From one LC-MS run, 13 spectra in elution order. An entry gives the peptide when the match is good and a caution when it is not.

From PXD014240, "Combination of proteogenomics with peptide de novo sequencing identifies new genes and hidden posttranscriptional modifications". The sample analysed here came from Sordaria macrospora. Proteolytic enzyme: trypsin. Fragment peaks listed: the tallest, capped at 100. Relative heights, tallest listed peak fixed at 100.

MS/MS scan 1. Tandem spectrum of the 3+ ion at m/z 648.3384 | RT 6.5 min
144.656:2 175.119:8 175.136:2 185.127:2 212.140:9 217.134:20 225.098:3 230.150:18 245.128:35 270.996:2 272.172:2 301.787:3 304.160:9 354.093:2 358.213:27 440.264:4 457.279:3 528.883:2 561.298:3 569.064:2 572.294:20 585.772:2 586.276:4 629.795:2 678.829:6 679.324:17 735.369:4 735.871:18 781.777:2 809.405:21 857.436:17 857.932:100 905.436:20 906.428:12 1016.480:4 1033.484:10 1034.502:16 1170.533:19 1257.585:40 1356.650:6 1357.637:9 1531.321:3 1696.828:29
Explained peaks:
| m/z | ion |
|---|---|
| 175.119 | y1 +R |
| 304.160 | y2 +E |
| 561.298 | y4 +KE |
| 905.436 | y8 |
| 1033.484 | y9 +Q |
| 1170.533 | y10 +H |
| 585.772 | y10^2 |
| 1257.585 | y11 +S |
| 1356.650 | y12 +V |
| 678.829 | y12^2 |
| 735.369 | y13^2 +I |
| 857.436 | y15^2 +PF |
| 230.150 | b2 +TK |
| 1016.480 | y9-NH3 |
| 1696.828 | y15-NH3 |
| 212.140 | b2-H2O |
| 358.213 | int(PFI) |
| 457.279 | int(PFIV) |
Candidate: TKPFIVSHQGTGEKEER
Estimated probability: 0.99
PTMs: none
Calculated monoisotopic mass: 1941.9908 Da
Matched intensity: 44%
From protein: protein-tyrosine-phosphatase (SMACR_03587, A0A8S9A621)
Residues: 336-352
Species: Sordaria macrospora
Peptide ends: one end was not made by the enzyme

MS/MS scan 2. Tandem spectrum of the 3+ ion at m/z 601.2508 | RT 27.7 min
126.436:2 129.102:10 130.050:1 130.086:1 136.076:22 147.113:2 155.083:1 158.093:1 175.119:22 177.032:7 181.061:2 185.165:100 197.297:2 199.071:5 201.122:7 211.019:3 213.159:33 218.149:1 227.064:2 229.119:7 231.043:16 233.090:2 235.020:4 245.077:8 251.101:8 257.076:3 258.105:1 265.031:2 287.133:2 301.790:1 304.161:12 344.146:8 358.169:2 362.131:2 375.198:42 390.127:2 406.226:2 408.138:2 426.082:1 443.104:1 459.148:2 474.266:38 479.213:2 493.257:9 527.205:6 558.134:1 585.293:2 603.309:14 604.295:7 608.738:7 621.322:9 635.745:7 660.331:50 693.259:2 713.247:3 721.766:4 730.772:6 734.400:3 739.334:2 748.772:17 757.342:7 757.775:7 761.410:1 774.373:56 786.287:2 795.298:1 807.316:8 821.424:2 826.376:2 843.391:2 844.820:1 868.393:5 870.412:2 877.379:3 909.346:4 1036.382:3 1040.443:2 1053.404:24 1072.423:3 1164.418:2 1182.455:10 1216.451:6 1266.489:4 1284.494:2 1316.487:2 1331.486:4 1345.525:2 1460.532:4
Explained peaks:
| m/z | ion |
|---|---|
| 175.119 | y1 +R |
| 304.161 | y2 +E |
| 375.198 | y3 +A |
| 474.266 | y4 +V |
| 603.309 | y5 +E |
| 660.331 | y6 +G |
| 774.373 | y7 +N |
| 1182.455 | y8 +C[Glutathione] |
| 1460.532 | y10 +DY |
| 730.772 | y10^2 |
| 795.298 | y11^2 +E |
| 213.159 | b2 +IV |
| 158.093 | y1-NH3 |
| 287.133 | y2-NH3 |
| 358.169 | y3-NH3 |
| 585.293 | y5-H2O |
| 757.342 | y7-NH3 |
| 721.766 | y10-H2O^2 |
| 786.287 | y11-H2O^2 |
| 185.165 | a2 |
| 201.122 | int(VE-CO) |
| 227.064 | int(ED-H2O) |
| 229.119 | int(VE) |
| 245.077 | int(ED) |
| 344.146 | int(VED) |
| 390.127 | int(EDY-H2O) |
| 408.138 | int(EDY) |
| 136.076 | immonium Y |
Candidate: IVEDYC[Glutathione]NGEVAER
Estimated probability: 0.85
PTMs: glutathionylation on C6
Calculated monoisotopic mass: 1800.7295 Da
Matched intensity: 65%
From protein: Adenylosuccinate lyase (SMACR_05360, A0A8S8ZNG2)
Residues: 435-447
Species: Sordaria macrospora

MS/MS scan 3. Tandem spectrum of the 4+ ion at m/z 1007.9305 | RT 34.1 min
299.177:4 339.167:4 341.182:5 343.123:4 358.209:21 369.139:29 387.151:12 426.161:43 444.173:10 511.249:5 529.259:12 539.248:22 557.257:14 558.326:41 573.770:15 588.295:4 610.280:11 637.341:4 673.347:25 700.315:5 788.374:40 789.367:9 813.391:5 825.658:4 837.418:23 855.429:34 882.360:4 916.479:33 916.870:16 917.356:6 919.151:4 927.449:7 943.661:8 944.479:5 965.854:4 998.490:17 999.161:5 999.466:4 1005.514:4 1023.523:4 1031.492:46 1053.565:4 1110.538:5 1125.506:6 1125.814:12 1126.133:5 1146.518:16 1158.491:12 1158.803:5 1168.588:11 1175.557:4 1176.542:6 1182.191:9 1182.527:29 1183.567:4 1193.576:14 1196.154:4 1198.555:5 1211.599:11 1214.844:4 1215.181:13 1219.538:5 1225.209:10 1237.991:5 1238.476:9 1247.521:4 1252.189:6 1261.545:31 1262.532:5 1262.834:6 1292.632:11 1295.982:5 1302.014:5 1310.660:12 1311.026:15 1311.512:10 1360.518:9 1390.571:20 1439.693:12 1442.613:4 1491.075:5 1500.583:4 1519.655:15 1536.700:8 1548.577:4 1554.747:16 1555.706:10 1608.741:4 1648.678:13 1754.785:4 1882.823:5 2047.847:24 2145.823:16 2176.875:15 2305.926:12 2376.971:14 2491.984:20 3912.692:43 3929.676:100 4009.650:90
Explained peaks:
| m/z | ion |
|---|---|
| 358.209 | y3 +NPK |
| 558.326 | y5 +SL |
| 673.347 | y6 +D |
| 788.374 | y7 +D |
| 916.479 | y8 +K |
| 1031.492 | y9 +D |
| 1146.518 | y10 +D |
| 573.770 | y10^2 |
| 1261.545 | y11 +D |
| 1390.571 | y12 +E |
| 1519.655 | y13 +E |
| 1648.678 | y14 +E |
| 882.360 | y15^2 +D |
| 965.854 | y16^2 +S[Phospho] |
| 2145.823 | y18 +SK |
| 1237.991 | y21^2 +AEE |
| 825.658 | y21^3 |
| 1214.844 | y33^3 |
| 387.151 | b3 +EEQ |
| 444.173 | b4 +G |
| 557.257 | b5 +L |
| 855.429 | b8 +AAR |
| 1023.523 | b10 +PA |
| 1110.538 | b11 +S |
| 1211.599 | b12 +T |
| 1310.660 | b13 +V |
| 1439.693 | b14 +E |
| 1554.747 | b15 +D |
| 813.391 | b16^2 +A |
| 1754.785 | b17 +E |
| 1262.532 | b34^3 |
| 341.182 | y3-NH3 |
| 916.870 | y16-H3PO4^2 |
| 2047.847 | y18-H3PO4 |
| 2176.875 | y19-H3PO4 |
| 2305.926 | y20-H3PO4 |
| 2376.971 | y21-H3PO4 |
| 2491.984 | y22-H3PO4 |
| 369.139 | b3-H2O |
| 426.161 | b4-H2O |
| 539.248 | b5-H2O |
| 610.280 | b6-H2O |
| 837.418 | b8-H2O |
| 1005.514 | b10-H2O |
| 1193.576 | b12-H2O |
| 1536.700 | b15-H2O |
| 1608.741 | b16-NH3 |
| 1311.026 | b24-H2O^2 |
| 1491.075 | b27-NH3^2 |
| 1548.577 | b28-NH3^2 |
| 529.259 | a5 |
| 1215.181 | y33^3 M+1 |
Candidate: EEQGLAARPASTVEDAEESKS[Phospho]DEEEDDDKDDSLNPK
Estimated probability: 0.98
PTMs: phosphorylation on S21
Calculated monoisotopic mass: 4027.6815 Da
Matched intensity: 60%
From protein: Chitin biosynthesis protein CHS5 (SMACR_05204, A0A8S8ZQU9)
Residues: 398-433
Species: Sordaria macrospora

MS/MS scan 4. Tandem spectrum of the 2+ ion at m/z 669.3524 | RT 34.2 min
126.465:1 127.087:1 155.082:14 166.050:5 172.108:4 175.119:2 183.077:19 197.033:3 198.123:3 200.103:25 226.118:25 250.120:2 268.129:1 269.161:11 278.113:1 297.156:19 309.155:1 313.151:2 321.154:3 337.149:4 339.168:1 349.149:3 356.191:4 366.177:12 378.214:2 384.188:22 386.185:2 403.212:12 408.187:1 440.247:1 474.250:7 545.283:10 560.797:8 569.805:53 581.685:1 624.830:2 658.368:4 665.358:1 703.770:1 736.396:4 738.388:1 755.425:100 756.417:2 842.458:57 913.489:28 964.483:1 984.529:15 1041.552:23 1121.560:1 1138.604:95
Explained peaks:
| m/z | ion |
|---|---|
| 175.119 | y1 +R |
| 403.212 | y3 +PM |
| 474.250 | y4 +A |
| 545.283 | y5 +A |
| 658.368 | y6 +I |
| 755.425 | y7 +P |
| 378.214 | y7^2 |
| 842.458 | y8 +S |
| 913.489 | y9 +A |
| 984.529 | y10 +A |
| 1041.552 | y11 +G |
| 1138.604 | y12 +P |
| 569.805 | y12^2 |
| 200.103 | b2 +AQ |
| 297.156 | b3 +P |
| 386.185 | y3-NH3 |
| 560.797 | y12-H2O^2 |
| 624.830 | y13-H2O^2 |
| 183.077 | b2-NH3 |
| 337.149 | b4-NH3 |
| 408.187 | b5-NH3 |
| 172.108 | a2 |
| 269.161 | a3 |
| 127.087 | int(PG-CO) |
| 155.082 | int(PG) |
| 198.123 | int(QP-CO) |
| 226.118 | int(QP) |
| 384.188 | int(PGAAS) |
Candidate: AQPGAASPIAAPMR
Estimated probability: 0.99
PTMs: none
Calculated monoisotopic mass: 1336.6922 Da
Matched intensity: 91%
From protein: Calcineurin-like phosphoesterase domain-containing protein (SMACR_01344, A0A8S8ZXE6)
Residues: 20-33
Species: Sordaria macrospora
Peptide ends: one end was not made by the enzyme

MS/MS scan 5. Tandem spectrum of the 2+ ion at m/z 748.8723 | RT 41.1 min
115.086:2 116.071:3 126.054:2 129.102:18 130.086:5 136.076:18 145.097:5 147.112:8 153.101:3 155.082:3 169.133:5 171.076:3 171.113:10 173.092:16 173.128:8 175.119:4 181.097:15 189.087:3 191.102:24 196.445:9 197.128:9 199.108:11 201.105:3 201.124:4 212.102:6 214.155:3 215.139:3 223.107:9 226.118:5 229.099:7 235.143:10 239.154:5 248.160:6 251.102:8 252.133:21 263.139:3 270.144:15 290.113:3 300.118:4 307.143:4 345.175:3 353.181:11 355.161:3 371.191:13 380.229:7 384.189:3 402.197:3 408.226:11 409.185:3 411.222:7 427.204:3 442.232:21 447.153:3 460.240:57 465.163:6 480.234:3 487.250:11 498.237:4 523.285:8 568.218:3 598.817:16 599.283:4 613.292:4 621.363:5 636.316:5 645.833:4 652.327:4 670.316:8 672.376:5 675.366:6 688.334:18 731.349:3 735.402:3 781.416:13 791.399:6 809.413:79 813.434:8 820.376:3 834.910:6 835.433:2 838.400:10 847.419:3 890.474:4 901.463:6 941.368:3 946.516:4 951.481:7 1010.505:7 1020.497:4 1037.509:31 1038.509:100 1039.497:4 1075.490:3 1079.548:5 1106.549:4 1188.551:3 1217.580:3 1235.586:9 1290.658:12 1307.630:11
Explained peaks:
| m/z | ion |
|---|---|
| 191.102 | y2 +TA |
| 460.240 | y5 +PTA |
| 688.334 | y7 +PM |
| 402.197 | b4 |
| 613.292 | b7 +PGG |
| 809.413 | b9 +PV |
| 1037.509 | b11 +PM |
| 173.092 | y2-H2O |
| 345.175 | y4-H2O |
| 442.232 | y5-H2O |
| 670.316 | y7-H2O |
| 384.189 | b4-H2O |
| 791.399 | b9-H2O |
| 781.416 | a9 |
| 212.102 | int(PGG) |
| 252.133 | int(PTA-H2O) |
| 270.144 | int(PTA) |
| 300.118 | int(DSP) |
| 371.191 | int(PTAT) |
| 408.226 | int(PGGPV) |
| 498.237 | int(PMPTA) |
| 599.283 | int(PMPTAT) |
Candidate: KADSPGGPVPMPTATA
Estimated probability: 0.90
PTMs: none
Calculated monoisotopic mass: 1495.7341 Da
Matched intensity: 39%
From protein: Methionine aminopeptidase (SMACR_05865, A0A8S8ZI59)
Residues: 362-377
Species: Sordaria macrospora
Peptide ends: one end was not made by the enzyme

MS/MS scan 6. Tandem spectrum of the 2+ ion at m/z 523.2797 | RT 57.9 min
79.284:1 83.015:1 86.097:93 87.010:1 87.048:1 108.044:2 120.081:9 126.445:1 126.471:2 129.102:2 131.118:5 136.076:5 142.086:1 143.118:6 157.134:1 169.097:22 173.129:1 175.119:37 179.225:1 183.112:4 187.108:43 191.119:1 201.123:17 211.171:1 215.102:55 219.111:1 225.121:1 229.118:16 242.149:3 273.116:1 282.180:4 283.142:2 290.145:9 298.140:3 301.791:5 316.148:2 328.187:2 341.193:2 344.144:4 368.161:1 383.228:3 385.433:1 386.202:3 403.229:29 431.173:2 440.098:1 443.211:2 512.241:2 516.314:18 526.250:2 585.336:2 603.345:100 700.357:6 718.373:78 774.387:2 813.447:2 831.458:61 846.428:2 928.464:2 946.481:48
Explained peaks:
| m/z | ion |
|---|---|
| 175.119 | y1 +R |
| 290.145 | y2 +D |
| 403.229 | y3 +I |
| 516.314 | y4 +I |
| 603.345 | y5 +S |
| 718.373 | y6 +D |
| 831.458 | y7 +L |
| 946.481 | y8 +D |
| 215.102 | b2 +VD |
| 328.187 | b3 +L |
| 443.211 | b4 +D |
| 273.116 | y2-NH3 |
| 386.202 | y3-NH3 |
| 585.336 | y5-H2O |
| 700.357 | y6-H2O |
| 813.447 | y7-H2O |
| 928.464 | y8-H2O |
| 187.108 | a2 |
| 173.129 | int(SI-CO) |
| 183.112 | int(SI-H2O) |
| 201.123 | int(SI) |
| 229.118 | int(DL) |
| 298.140 | int(LDS-H2O) |
| 316.148 | int(LDS) |
| 344.144 | int(DLD) |
| 431.173 | int(DLDS) |
| 86.097 | immonium L/I |
Candidate: VDLDSIIDR
Estimated probability: 0.99
PTMs: none
Calculated monoisotopic mass: 1044.5451 Da
Matched intensity: 87%
From protein: Serine/threonine-protein phosphatase (SMACR_00134, A0A8S8ZSG0)
Residues: 7-15
Species: Sordaria macrospora
Peptide ends: one end was not made by the enzyme

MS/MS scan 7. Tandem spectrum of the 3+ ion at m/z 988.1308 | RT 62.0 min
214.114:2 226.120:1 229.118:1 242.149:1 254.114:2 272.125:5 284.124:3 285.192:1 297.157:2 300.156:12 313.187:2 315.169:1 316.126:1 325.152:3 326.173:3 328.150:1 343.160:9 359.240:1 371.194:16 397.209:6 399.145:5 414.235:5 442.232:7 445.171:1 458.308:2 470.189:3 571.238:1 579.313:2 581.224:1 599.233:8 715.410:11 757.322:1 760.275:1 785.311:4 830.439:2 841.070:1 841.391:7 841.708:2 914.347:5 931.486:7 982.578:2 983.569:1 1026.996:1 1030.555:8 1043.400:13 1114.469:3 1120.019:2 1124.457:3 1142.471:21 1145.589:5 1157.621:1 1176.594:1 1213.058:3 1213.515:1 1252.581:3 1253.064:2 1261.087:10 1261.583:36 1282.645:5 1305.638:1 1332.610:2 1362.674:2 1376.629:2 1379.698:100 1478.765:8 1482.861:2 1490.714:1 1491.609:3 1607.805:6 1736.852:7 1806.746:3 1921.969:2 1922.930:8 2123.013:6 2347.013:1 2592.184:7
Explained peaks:
| m/z | ion |
|---|---|
| 359.240 | y3 +AIR |
| 458.308 | y4 +V |
| 715.410 | y6 +QE |
| 830.439 | y7 +D |
| 931.486 | y8 +T |
| 1030.555 | y9 +V |
| 1145.589 | y10 +D |
| 1282.645 | y11 +H |
| 1379.698 | y12 +P |
| 1478.765 | y13 +V |
| 1607.805 | y14 +E |
| 1736.852 | y15 +E |
| 1922.930 | y16 +W |
| 2123.013 | y18 +AE |
| 1261.087 | y22^2 |
| 2592.184 | y23 +A |
| 300.156 | b3 +AVE |
| 371.194 | b4 +A |
| 442.232 | b5 +A |
| 1362.674 | y12-NH3 |
| 1252.581 | y22-NH3^2 |
| 414.235 | a5 |
| 226.120 | int(APG) |
| 229.118 | int(VE) |
| 254.114 | int(EAA-H2O) |
| 272.125 | int(EAA) |
| 284.124 | int(PGE) |
| 297.157 | int(AAPG) |
| 326.173 | int(EVP) |
| 445.171 | int(EWE) |
| 470.189 | int(PGEDA) |
| 599.233 | int(PGEDAE) |
Candidate: AVEAAPGEDAEWEEVPHDVTDQEVAIR
Estimated probability: 0.99
PTMs: none
Calculated monoisotopic mass: 2961.3628 Da
Matched intensity: 62%
From protein: Autophagy-related protein 3 (SMACR_05399, A0A8S8ZMV5)
Residues: 293-319
Species: Sordaria macrospora
Peptide ends: one end was not made by the enzyme

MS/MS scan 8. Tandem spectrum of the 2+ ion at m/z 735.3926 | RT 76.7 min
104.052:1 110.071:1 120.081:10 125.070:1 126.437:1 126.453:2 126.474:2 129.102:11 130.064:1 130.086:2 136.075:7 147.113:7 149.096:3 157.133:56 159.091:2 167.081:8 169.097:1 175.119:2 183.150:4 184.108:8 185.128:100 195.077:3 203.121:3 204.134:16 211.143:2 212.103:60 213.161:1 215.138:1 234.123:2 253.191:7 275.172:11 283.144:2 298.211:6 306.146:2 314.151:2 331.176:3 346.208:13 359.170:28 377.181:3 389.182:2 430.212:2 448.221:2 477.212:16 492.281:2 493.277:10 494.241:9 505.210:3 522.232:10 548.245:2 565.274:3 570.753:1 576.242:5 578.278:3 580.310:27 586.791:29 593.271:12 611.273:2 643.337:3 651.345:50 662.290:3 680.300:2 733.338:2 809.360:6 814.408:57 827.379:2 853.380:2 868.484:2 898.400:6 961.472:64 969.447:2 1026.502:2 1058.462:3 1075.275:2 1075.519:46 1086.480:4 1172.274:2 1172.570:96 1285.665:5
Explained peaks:
| m/z | ion |
|---|---|
| 147.113 | y1 +K |
| 204.134 | y2 +G |
| 275.172 | y3 +A |
| 346.208 | y4 +A |
| 493.277 | y5 +F |
| 580.310 | y6 +S |
| 651.345 | y7 +A |
| 814.408 | y8 +Y |
| 961.472 | y9 +F |
| 1075.519 | y10 +N |
| 1172.570 | y11 +P |
| 586.791 | y11^2 |
| 1285.665 | y12 +L |
| 643.337 | y12^2 |
| 185.128 | b2 +AL |
| 298.211 | b3 +L |
| 129.102 | y1-H2O |
| 130.086 | y1-NH3 |
| 578.278 | y11-NH3^2 |
| 492.281 | b5-NH3 |
| 157.133 | a2 |
| 183.150 | int(LP-CO) |
| 184.108 | int(PN-CO) |
| 211.143 | int(LP) |
| 212.103 | int(PN) |
| 306.146 | int(ASF) |
| 359.170 | int(PNF) |
| 377.181 | int(ASFA) |
| 522.232 | int(PNFY) |
| 593.271 | int(PNFYA) |
| 680.300 | int(PNFYAS) |
| 120.081 | immonium F |
| 136.075 | immonium Y |
Candidate: ALLPNFYASFAAGK
Estimated probability: 0.99
PTMs: none
Calculated monoisotopic mass: 1468.7715 Da
Matched intensity: 85%
From protein: Uncharacterized protein (SMACR_01891, A0A8S8ZX38)
Residues: 23-36
Species: Sordaria macrospora
Peptide ends: one end was not made by the enzyme

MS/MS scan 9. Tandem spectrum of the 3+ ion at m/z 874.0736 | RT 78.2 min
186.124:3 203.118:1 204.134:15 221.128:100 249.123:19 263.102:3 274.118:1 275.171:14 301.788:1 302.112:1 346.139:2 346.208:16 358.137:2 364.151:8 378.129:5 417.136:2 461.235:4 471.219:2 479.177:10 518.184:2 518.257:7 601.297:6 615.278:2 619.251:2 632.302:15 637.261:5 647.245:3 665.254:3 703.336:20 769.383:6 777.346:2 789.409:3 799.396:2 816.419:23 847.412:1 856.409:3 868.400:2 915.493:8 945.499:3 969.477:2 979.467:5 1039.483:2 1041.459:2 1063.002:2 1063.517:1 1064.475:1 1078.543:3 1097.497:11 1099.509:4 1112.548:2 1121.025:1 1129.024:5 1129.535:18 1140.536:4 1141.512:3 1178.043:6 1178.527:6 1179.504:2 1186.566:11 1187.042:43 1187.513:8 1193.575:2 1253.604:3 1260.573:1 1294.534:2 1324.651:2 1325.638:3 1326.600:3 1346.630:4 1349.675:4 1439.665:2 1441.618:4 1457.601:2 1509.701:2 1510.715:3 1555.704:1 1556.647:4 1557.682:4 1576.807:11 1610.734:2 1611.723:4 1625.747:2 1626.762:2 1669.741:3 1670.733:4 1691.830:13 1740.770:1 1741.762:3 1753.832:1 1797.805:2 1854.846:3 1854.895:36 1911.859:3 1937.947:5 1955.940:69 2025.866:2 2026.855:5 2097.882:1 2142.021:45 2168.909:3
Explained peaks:
| m/z | ion |
|---|---|
| 204.134 | y2 +GK |
| 275.171 | y3 +A |
| 346.208 | y4 +A |
| 461.235 | y5 +D |
| 518.257 | y6 +G |
| 632.302 | y7 +N |
| 703.336 | y8 +A |
| 816.419 | y9 +L |
| 915.493 | y10 +V |
| 1078.543 | y11 +Y |
| 1193.575 | y12 +D |
| 1349.675 | y13 +R |
| 1576.807 | y15 +NL |
| 1691.830 | y16 +D |
| 1854.895 | y17 +Y |
| 1955.940 | y18 +T |
| 2142.021 | y19 +W |
| 1129.024 | y20^2 +D |
| 249.123 | b2 +TF |
| 364.151 | b3 +D |
| 479.177 | b4 +D |
| 665.254 | b5 +W |
| 186.124 | y2-H2O |
| 615.278 | y7-NH3 |
| 799.396 | y9-NH3 |
| 1937.947 | y18-H2O |
| 969.477 | y18-H2O^2 |
| 1063.002 | y19-NH3^2 |
| 346.139 | b3-H2O |
| 647.245 | b5-H2O |
| 221.128 | a2 |
| 637.261 | a5 |
| 868.400 | p-NH3^3 |
| 263.102 | int(FD) |
| 274.118 | int(DW-CO) |
| 302.112 | int(DW) |
| 358.137 | int(ANGD) |
| 378.129 | int(FDD) |
| 518.184 | int(DDWT) |
Candidate: TFDDWTYDNLRDYVLANGDAAGK
Estimated probability: 0.99
PTMs: none
Calculated monoisotopic mass: 2619.1878 Da
Matched intensity: 67%
From protein: MSC1 protein (SMACR_07332, A0A8S8ZCX6)
Residues: 379-401
Species: Sordaria macrospora
Peptide ends: one end was not made by the enzyme

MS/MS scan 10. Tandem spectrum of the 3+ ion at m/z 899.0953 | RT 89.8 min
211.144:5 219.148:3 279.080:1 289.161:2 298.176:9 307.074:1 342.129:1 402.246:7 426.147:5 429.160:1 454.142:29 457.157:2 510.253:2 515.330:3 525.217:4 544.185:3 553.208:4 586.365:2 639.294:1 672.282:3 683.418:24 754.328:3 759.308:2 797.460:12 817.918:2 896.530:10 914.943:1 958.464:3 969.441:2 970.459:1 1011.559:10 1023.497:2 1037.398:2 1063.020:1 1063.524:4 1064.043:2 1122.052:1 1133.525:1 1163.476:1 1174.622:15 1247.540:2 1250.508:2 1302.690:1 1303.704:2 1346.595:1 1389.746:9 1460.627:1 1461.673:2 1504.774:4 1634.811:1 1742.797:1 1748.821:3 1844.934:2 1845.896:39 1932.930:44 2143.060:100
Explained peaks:
| m/z | ion |
|---|---|
| 289.161 | y2 +NR |
| 402.246 | y3 +I |
| 515.330 | y4 +I |
| 586.365 | y5 +A |
| 683.418 | y6 +P |
| 797.460 | y7 +N |
| 896.530 | y8 +V |
| 1011.559 | y9 +D |
| 1174.622 | y10 +Y |
| 1389.746 | y12 +SK |
| 1504.774 | y13 +D |
| 1845.896 | y16 +PDE |
| 1932.930 | y17 +S |
| 2143.060 | y19 +PI |
| 307.074 | b2 +C[Pyro-carbamidomethyl]Y |
| 454.142 | b3 +F |
| 553.208 | b4 +V |
| 914.943 | y16-NH3^2 |
| 1063.020 | y19-H2O^2 |
| 1063.524 | y19-NH3^2 |
| 279.080 | a2 |
| 426.147 | a3 |
| 525.217 | a4 |
| 211.144 | int(PI) |
| 298.176 | int(PIS) |
| 342.129 | int(PDE) |
| 429.160 | int(SPDE) |
| 457.157 | int(PDED) |
| 510.253 | int(PISPD) |
| 544.185 | int(PDEDS) |
| 639.294 | int(PISPDE) |
| 672.282 | int(PDEDSK) |
Candidate: C[Pyro-carbamidomethyl]YFVPISPDEDSKYDVNPAIINR
Estimated probability: 0.75

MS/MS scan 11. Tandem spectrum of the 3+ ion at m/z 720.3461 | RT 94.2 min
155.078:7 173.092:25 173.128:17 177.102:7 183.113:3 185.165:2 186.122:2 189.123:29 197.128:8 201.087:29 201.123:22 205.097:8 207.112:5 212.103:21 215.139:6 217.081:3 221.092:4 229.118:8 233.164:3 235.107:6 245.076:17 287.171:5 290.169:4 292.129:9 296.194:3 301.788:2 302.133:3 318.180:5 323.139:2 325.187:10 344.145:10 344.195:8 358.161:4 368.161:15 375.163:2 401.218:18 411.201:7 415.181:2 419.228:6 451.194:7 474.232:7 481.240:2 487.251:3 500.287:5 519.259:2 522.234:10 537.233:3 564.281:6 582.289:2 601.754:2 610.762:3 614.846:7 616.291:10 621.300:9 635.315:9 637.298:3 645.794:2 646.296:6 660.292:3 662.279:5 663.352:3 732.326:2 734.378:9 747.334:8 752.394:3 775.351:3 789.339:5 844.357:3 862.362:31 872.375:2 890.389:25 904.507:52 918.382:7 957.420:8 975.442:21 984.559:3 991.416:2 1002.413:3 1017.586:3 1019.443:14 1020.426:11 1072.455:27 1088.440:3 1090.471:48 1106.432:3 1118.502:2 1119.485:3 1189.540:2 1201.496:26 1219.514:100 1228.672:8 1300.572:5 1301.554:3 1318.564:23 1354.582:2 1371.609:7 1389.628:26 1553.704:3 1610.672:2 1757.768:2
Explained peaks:
| m/z | ion |
|---|---|
| 189.123 | y2 +VA |
| 290.169 | y3 +T |
| 201.087 | b2 +AE |
| 302.133 | b3 +T |
| 487.251 | b5 +GK |
| 616.291 | b6 +E |
| 747.334 | b7 +M |
| 862.362 | b8 +D |
| 975.442 | b9 +L |
| 1090.471 | b10 +D |
| 1219.514 | b11 +E |
| 1389.628 | b13 +VA |
| 752.394 | y7-H2O |
| 844.357 | b8-H2O |
| 1072.455 | b10-H2O |
| 1201.496 | b11-H2O |
| 601.754 | b11-NH3^2 |
| 1300.572 | b12-H2O |
| 1301.554 | b12-NH3 |
| 1371.609 | b13-H2O |
| 173.092 | a2 |
| 173.128 | int(TV-CO) |
| 177.102 | int(GF-CO) |
| 183.113 | int(TV-H2O) |
| 186.122 | int(GK) |
| 197.128 | int(LT-H2O) |
| 201.123 | int(TV) |
| 205.097 | int(GF) |
| 207.112 | int(AY-CO) |
| 215.139 | int(LT) |
| 217.081 | int(DE-CO) |
| 221.092 | int(YG) |
| 229.118 | int(DL) |
| 235.107 | int(AY) |
| 245.076 | int(DE) |
| 287.171 | int(TGK) |
| 292.129 | int(AYG) |
| 318.180 | int(GFL) |
| 344.145 | int(DLD) |
| 358.161 | int(LDE) |
| 368.161 | int(YGF) |
| 415.181 | int(DEVA) |
| 419.228 | int(GFLT) |
Candidate: AETGKEMDLDEVAYGFLTVA
Estimated probability: 0.98
PTMs: none
Calculated monoisotopic mass: 2158.0140 Da
Matched intensity: 60%
From protein: 5-oxoprolinase (SMACR_03136, A0A8S8ZXX1)
Residues: 467-486
Species: Sordaria macrospora
Peptide ends: one end was not made by the enzyme

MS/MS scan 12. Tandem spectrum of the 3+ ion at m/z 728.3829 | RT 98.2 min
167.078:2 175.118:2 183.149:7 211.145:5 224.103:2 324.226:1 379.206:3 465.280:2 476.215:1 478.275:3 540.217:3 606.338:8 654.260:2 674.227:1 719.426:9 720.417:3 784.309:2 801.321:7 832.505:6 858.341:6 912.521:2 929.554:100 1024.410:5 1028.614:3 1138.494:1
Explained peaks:
| m/z | ion |
|---|---|
| 175.118 | y1 +R |
| 379.206 | y3 +GF |
| 478.275 | y4 +V |
| 606.338 | y5 +Q |
| 719.426 | y6 +L |
| 832.505 | y7 +L |
| 929.554 | y8 +P |
| 465.280 | y8^2 |
| 1028.614 | y9 +V |
| 540.217 | b4 |
| 654.260 | b5 +N |
| 801.321 | b6 +F |
| 858.341 | b7 +G |
| 912.521 | y8-NH3 |
| 476.215 | b4-CH4SO |
| 784.309 | b6-NH3 |
| 1024.410 | b9-H2O |
| 1138.494 | b10-NH3 |
| 183.149 | int(PL-CO) |
| 211.145 | int(PL) |
| 324.226 | int(PLL) |
Candidate: KC[Trioxidation]IM[Oxidation]NFGPSLVPLLQVGFR
Estimated probability: 0.85
PTMs: trioxidation on C2 and oxidation on M4
Calculated monoisotopic mass: 2182.1279 Da
Matched intensity: 96%
From protein: Glycosyl transferase family 1 domain-containing protein (SMACR_05699, A0A8S8ZNX9)
Residues: 344-362
Species: Sordaria macrospora

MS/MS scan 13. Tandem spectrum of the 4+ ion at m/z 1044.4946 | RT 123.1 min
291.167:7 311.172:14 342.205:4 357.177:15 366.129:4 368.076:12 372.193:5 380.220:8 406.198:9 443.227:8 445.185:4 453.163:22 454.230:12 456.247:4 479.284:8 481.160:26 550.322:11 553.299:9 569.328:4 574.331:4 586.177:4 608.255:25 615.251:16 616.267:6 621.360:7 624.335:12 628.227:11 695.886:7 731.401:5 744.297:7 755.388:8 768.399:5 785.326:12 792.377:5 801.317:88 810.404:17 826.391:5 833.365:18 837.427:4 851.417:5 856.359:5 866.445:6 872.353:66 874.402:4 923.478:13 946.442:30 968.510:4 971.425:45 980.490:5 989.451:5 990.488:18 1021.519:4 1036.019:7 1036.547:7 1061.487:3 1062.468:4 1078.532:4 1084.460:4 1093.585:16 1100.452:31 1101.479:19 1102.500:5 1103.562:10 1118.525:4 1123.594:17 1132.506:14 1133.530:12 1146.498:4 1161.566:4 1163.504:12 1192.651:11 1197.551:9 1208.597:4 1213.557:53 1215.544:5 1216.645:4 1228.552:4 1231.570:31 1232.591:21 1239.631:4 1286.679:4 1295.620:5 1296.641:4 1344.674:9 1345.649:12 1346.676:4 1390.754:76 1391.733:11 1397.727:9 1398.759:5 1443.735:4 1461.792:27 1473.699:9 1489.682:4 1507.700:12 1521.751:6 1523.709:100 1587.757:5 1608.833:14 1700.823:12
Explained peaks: nothing assigned
Candidate: unassigned